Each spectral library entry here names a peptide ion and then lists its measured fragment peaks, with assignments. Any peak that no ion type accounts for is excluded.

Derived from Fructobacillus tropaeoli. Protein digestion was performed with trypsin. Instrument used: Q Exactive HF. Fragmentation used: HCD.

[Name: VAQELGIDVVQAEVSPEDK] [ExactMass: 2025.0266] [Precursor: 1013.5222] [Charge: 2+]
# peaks
#1 70.066:7% "imm(P)"
#2 72.081:48% "imm(V)"
#3 84.045:25% "imm(E-H2O)"
#4 84.081:5% "imm(K-NH3)"
#5 86.097:46% "imm(L/I)"
#6 101.071:100% "imm(Q)"
#7 130.086:6% "y1-NH3"
#8 143.118:21% "a2"
#9 147.112:9% "y1"
#10 171.113:38% "b2"
#11 200.103:48% "int AQ"
#12 215.138:10% "int EL-CO"
#13 227.102:7% "int PE"
#14 230.113:8% "int QE-CO"
#15 240.098:5% "int QE-H2O"
#16 243.134:17% "int EL"
#17 258.108:59% "int QE"
#18 262.140:34% "y2"
#19 271.174:6% "a3"
#20 286.139:8% "int GID"
#21 299.172:62% "b3"
#22 329.146:38% "int AQE"
#23 342.131:10% "int PED"
#24 353.180:7% "int QEL-H2O"
#25 371.194:22% "int QEL"
#26 385.205:7% "int GIDV"
#27 399.225:10% "int LGID"
#28 400.220:11% "a4"
#29 410.202:6% "b4-H2O"
#30 411.188:18% "b4-NH3"
#31 413.238:16% "int ELGI"
#32 428.215:69% "b4"
#33 442.231:31% "int AQEL"
#34 470.222:7% "y4-H2O"
#35 488.235:77% "y4"
#36 513.303:14% "a5"
#37 524.271:8% "b5-NH3"
#38 541.296:21% "b5"
#39 557.254:6% "y5-H2O"
#40 575.267:49% "y5"
#41 598.320:15% "b6"
#42 674.330:10% "y6"
Probability correct: 99%

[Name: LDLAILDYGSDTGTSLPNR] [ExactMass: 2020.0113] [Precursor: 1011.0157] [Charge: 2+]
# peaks
#1 70.066:7% "imm(P)"
#2 86.097:100% "imm(L/I)"
#3 136.076:7% "imm(Y)"
#4 157.133:9% "int LA-CO"
#5 175.118:7% "y1"
#6 185.128:20% "int LA"
#7 199.180:4% "int IL-CO"
#8 201.124:3% "a2"
#9 227.176:5% "int IL"
#10 229.118:23% "b2"
#11 289.161:3% "y2"
#12 298.212:14% "int LAI"
#13 300.156:42% "int DLA"
#14 314.205:3% "a3"
#15 342.202:69% "b3"
#16 369.187:4% "y3-NH3"
#17 385.245:18% "a4"
#18 386.213:57% "y3"
#19 395.228:6% "b4-H2O"
#20 413.239:90% "b4"
#21 498.329:11% "a5"
#22 499.298:5% "y4"
#23 526.325:26% "b5"
#24 586.330:5% "y5"
#25 744.404:5% "y7"
Probability correct: 99%

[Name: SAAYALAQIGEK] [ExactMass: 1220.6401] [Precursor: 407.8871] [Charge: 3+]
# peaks
#1 60.045:4% "a1"
#2 74.061:2% "y1^2"
#3 84.045:7% "imm(E-H2O)"
#4 84.081:10% "imm(K-NH3)"
#5 86.097:100% "imm(L/I)"
#6 101.071:5% "imm(Q)"
#7 102.055:2% "imm(E)"
#8 129.102:9% "y1-H2O"
#9 130.086:5% "y1-NH3"
#10 131.081:10% "a2"
#11 136.076:14% "imm(Y)"
#12 143.118:1% "int IG-CO"
#13 147.113:13% "y1"
#14 157.133:3% "int AL-CO"
#15 159.076:7% "b2"
#16 171.113:3% "int IG"
#17 185.130:2% "int AL"
#18 187.072:1% "int GE"
#19 200.103:4% "int AQ"
#20 207.113:7% "int AY-CO"
#21 212.102:2% "b3-H2O"
#22 214.155:6% "int QI-CO"
#23 230.114:5% "b3"
#24 235.106:5% "int AY"
#25 242.151:3% "int QI"
#26 258.144:5% "y2-H2O"
#27 276.155:4% "y2"
#28 306.147:3% "int AAY"
#29 313.186:2% "int LAQ"
#30 333.176:10% "y3"
#31 365.182:1% "a4"
#32 375.169:3% "b4-H2O"
#33 377.181:1% "int AAYA"
#34 393.178:2% "b4"
#35 436.220:1% "a5"
#36 446.202:2% "b5-H2O"
#37 446.264:8% "y4"
#38 464.218:3% "b5"
#39 556.318:2% "y5-H2O"
#40 557.293:4% "y5-NH3"
#41 574.324:2% "y5"
#42 577.297:1% "b6"
#43 645.360:3% "y6"
Probability correct: 99%